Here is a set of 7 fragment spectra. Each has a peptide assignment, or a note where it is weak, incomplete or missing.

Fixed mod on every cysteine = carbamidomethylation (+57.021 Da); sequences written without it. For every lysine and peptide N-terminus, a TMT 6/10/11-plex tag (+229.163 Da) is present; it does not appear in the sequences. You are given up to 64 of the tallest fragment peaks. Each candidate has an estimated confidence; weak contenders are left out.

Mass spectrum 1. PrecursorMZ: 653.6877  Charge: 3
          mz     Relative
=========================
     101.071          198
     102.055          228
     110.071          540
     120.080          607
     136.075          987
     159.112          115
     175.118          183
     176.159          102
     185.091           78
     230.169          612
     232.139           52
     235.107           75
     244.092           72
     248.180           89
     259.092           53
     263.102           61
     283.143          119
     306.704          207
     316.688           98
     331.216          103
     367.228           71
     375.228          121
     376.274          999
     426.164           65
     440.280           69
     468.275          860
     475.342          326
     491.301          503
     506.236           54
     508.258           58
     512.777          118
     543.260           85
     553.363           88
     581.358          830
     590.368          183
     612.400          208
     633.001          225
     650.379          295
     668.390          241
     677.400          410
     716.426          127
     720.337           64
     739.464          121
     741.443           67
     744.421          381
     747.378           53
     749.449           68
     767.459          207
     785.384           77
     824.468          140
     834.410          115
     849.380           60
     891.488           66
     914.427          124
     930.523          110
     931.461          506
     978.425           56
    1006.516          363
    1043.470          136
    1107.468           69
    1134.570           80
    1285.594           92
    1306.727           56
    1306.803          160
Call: THIYFDQFSVDK as its M+1 isotope (99%)
Modifications: only the fixed ones | Monoisotopic mass: 1957.0351 Da
Explained peaks: [(376.27, "y1+ +K"), (491.30, "y2+ +D"), (590.37, "y3+ +V"), (677.40, "y4+ +S"), (824.47, "y5+ +F"), (331.22, "b1+ +T"), (468.28, "b2+ +H"), (581.36, "b3+ +I"), (744.42, "b4+ +Y"), (891.49, "b5+ +F"), (1006.52, "b6+ +D"), (1134.57, "b7+ +Q"), (440.28, "a2+"), (553.36, "a3+"), (716.43, "a4+"), (235.11, "internal FS"), (244.09, "internal DQ"), (263.10, "internal FD"), (426.16, "internal YFD"), (101.07, "Imm-Q"), (110.07, "Imm-H"), (120.08, "Imm-F"), (136.08, "Imm-Y"), (230.17, "whole tag")]

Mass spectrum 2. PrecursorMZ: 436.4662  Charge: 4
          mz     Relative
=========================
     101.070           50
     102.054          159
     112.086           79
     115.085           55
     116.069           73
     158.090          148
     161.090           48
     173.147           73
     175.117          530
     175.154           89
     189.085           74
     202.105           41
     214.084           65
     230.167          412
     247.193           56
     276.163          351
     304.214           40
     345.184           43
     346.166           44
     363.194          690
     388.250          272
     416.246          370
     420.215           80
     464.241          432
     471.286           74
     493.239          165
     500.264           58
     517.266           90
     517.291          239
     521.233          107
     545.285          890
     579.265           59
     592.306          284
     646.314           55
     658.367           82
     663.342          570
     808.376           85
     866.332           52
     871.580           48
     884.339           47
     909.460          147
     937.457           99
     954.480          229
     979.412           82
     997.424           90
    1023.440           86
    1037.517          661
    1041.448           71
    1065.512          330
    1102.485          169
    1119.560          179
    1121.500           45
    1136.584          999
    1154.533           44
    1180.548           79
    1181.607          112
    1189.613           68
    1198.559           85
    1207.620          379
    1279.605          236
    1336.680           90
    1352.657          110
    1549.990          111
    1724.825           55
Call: unknown

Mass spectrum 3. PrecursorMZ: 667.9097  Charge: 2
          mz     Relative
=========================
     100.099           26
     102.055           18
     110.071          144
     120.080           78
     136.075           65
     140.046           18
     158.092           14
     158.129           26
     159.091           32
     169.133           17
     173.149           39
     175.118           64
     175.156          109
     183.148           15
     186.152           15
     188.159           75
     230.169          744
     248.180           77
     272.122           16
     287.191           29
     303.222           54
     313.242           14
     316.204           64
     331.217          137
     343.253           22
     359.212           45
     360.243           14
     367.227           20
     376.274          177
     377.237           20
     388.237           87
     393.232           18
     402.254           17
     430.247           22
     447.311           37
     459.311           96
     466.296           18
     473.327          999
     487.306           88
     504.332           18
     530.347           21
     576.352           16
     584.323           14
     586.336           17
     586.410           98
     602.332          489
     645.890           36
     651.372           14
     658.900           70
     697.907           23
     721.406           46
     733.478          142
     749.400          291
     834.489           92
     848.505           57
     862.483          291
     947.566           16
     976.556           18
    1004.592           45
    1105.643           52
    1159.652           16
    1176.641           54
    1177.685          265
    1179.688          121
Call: TGVN[+0.9840]FLPK (99%)
Modifications: deamidation on N4 | Monoisotopic mass: 1333.8011 Da | Protein match: Uncharacterized protein (NEMVEDRAFT_v1g245862, A7SKF1)
Explained peaks: [(376.27, "y1+ +K"), (473.33, "y2+ +P"), (586.41, "y3+ +L"), (733.48, "y4+ +F"), (848.51, "y5+ +N[+0.9840]"), (947.57, "y6+ +V"), (1004.59, "y7+ +G"), (331.22, "b1+ +T"), (388.24, "b2+ +G"), (487.31, "b3+ +V"), (602.33, "b4+ +N[+0.9840]"), (749.40, "b5+ +F"), (862.48, "b6+ +L"), (584.32, "b4-H2O+"), (303.22, "a1+"), (360.24, "a2+"), (459.31, "a3+"), (721.41, "a5+"), (834.49, "a6+"), (658.90, "precursor-H2O++"), (272.12, "internal GVN[+0.9840]"), (120.08, "Imm-F"), (230.17, "whole tag")]

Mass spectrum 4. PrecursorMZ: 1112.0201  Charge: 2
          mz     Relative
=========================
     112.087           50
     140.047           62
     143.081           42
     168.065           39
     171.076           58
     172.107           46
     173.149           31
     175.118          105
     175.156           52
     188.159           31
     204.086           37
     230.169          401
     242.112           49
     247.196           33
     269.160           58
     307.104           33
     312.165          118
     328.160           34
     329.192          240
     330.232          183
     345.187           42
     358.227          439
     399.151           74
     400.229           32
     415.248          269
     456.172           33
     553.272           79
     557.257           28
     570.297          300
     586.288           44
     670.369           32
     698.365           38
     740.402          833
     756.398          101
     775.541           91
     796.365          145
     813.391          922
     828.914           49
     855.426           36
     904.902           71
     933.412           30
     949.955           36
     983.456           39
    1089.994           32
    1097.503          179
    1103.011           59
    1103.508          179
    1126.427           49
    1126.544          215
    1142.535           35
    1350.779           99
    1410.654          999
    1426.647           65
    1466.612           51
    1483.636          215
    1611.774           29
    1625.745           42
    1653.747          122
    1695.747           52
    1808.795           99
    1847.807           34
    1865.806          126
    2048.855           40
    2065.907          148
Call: QGP[+15.9949]P[+15.9949]GDP[+15.9949]GNP[+15.9949]GTDGLP[+15.9949]GAPGR (75%); else none of these (25%)
Explained peaks: [(175.12, "y1+ +R"), (329.19, "y3+ +PG"), (400.23, "y4+ +A"), (570.30, "y6+ +P[+15.9949]G"), (740.40, "y8+ +GL"), (855.43, "y9+ +D"), (1126.54, "y12+ +P[+15.9949]GT"), (1410.65, "y15+ +P[+15.9949]GN"), (1695.75, "y18+ +P[+15.9949]GD"), (1808.80, "y19+ +P[+15.9949]"), (904.90, "y19++"), (1865.81, "y20+ +G"), (933.41, "y20++"), (358.23, "b1+ +Q"), (415.25, "b2+ +G"), (698.37, "b5+ +P[+15.9949]P[+15.9949]G"), (813.39, "b6+ +D"), (983.46, "b8+ +P[+15.9949]G"), (1097.50, "b9+ +N"), (1483.64, "b13+"), (1653.75, "b15+ +GL"), (312.17, "y3-NH3+"), (553.27, "y6-NH3+"), (1847.81, "y20-H2O+"), (796.37, "b6-NH3+"), (1466.61, "b13-NH3+"), (330.23, "a1+"), (670.37, "a5+"), (1625.75, "a15+"), (1103.01, "precursor-H2O++"), (1103.51, "precursor-NH3++"), (143.08, "internal GP[+15.9949]-CO"), (171.08, "internal GP[+15.9949]"), (242.11, "internal P[+15.9949]GA"), (399.15, "internal P[+15.9949]P[+15.9949]GD"), (456.17, "internal P[+15.9949]GDP[+15.9949]G"), (557.26, "internal P[+15.9949]GTDGL"), (112.09, "Imm-R-NH3"), (230.17, "whole tag")]

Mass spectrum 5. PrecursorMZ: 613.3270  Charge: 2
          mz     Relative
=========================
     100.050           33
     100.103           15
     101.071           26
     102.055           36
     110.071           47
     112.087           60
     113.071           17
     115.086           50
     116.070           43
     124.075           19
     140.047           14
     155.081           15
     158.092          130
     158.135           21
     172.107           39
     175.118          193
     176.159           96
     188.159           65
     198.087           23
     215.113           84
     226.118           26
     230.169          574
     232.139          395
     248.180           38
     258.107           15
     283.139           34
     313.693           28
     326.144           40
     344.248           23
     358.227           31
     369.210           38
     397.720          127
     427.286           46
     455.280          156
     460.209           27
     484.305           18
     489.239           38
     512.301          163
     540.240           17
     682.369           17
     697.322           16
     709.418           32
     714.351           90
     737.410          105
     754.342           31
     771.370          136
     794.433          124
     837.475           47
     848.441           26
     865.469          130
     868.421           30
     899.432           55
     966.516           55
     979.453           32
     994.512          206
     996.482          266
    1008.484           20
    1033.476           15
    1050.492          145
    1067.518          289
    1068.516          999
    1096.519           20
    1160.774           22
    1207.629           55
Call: PQGPQGAEGR (99%)
Modifications: only the fixed ones | Monoisotopic mass: 1224.6414 Da | Protein match: Fibrillar collagen NC1 domain-containing protein (NEMVEDRAFT_v1g205652, A7S288)
Explained peaks: [(175.12, "y1+ +R"), (232.14, "y2+ +G"), (489.24, "y5+ +GAE"), (714.35, "y7+ +PQ"), (771.37, "y8+ +G"), (899.43, "y9+ +Q"), (455.28, "b2+ +PQ"), (512.30, "b3+ +G"), (737.41, "b5+ +PQ"), (794.43, "b6+ +G"), (865.47, "b7+ +A"), (994.51, "b8+ +E"), (158.09, "y1-NH3+"), (215.11, "y2-NH3+"), (697.32, "y7-NH3+"), (754.34, "y8-NH3+"), (848.44, "b7-NH3+"), (427.29, "a2+"), (484.31, "a3+"), (709.42, "a5+"), (837.48, "a7+"), (966.52, "a8+"), (258.11, "internal GAE"), (283.14, "internal QGP"), (540.24, "internal PQGAEG"), (101.07, "Imm-Q"), (102.06, "Imm-E"), (112.09, "Imm-R-NH3"), (230.17, "whole tag")]

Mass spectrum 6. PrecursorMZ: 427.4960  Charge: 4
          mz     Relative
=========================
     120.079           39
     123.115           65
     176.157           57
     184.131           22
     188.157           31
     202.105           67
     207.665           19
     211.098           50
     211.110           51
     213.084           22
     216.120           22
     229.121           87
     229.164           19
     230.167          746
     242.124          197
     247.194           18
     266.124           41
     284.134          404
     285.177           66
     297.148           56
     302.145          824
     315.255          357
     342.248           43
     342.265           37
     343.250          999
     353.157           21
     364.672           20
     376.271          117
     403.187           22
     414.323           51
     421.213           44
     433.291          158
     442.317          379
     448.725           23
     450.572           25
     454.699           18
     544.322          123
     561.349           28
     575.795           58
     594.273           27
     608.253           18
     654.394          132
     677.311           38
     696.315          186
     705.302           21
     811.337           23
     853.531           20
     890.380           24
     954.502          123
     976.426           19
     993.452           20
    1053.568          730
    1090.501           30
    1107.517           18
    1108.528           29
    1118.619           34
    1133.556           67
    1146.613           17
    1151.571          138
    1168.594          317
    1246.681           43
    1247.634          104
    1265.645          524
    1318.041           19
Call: IVPDVLLEQGK, carrying a calcium ion in place of two protons (+37.947 Da) at an undetermined site (90%)
Protein match: Citrate synthase (NEMVEDRAFT_v1g82156, A7RI62)
Explained peaks: [(376.27, "y1+ +K"), (433.29, "y2+ +G"), (561.35, "y3+ +Q"), (364.67, "y4++ +E[+37.9469]"), (421.21, "y5++ +L"), (954.50, "y6+ +L"), (1053.57, "y7+ +V"), (1168.59, "y8+ +D"), (1265.65, "y9+ +P"), (343.25, "b1+ +I"), (442.32, "b2+ +V"), (654.39, "b4+ +PD"), (1146.61, "b8+"), (544.32, "y3-NH3+"), (1151.57, "y8-NH3+"), (575.80, "y8-H2O++"), (1247.63, "y9-H2O+"), (315.26, "a1+"), (414.32, "a2+"), (1118.62, "a8+"), (213.08, "internal PD"), (705.30, "internal PDVLLE[+37.9469]"), (230.17, "whole tag")]

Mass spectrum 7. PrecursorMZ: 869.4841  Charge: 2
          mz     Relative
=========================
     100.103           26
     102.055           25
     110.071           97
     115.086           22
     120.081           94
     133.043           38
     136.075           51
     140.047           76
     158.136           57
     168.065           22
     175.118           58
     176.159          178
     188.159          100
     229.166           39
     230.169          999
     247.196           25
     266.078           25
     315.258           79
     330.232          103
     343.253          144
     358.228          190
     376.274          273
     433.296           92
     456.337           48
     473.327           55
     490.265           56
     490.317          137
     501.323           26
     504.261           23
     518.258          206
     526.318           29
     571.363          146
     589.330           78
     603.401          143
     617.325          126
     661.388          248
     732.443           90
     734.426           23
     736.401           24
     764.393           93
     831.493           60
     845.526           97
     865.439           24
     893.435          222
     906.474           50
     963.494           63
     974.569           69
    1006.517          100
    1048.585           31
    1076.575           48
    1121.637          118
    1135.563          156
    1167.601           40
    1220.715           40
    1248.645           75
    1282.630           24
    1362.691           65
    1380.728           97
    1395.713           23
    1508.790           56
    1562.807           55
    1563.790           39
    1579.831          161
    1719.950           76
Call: LIDYGDGIPMGK as its M+1 isotope (99%)
Modifications: only the fixed ones | Monoisotopic mass: 1735.9584 Da | Protein match: Arrestin C-terminal-like domain-containing protein (NEMVEDRAFT_v1g232863, A7S8A9)
Explained peaks: [(376.27, "y1+ +K"), (433.30, "y2+ +G"), (661.39, "y4+ +PM"), (831.49, "y6+ +GI"), (343.25, "b1+ +L"), (456.34, "b2+ +I"), (571.36, "b3+ +D"), (734.43, "b4+ +Y"), (906.47, "b6+ +GD"), (963.49, "b7+ +G"), (1076.58, "b8+ +I"), (315.26, "a1+"), (1048.59, "a8+"), (136.08, "Imm-Y"), (230.17, "whole tag")]

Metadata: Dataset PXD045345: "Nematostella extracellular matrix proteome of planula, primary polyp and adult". Sample source (organism): Nematostella vectensis. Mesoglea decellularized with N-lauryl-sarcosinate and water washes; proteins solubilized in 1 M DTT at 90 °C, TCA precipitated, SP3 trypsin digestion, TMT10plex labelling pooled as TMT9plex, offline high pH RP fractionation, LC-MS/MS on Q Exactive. Digestion was done with trypsin. Data were collected on Q Exactive.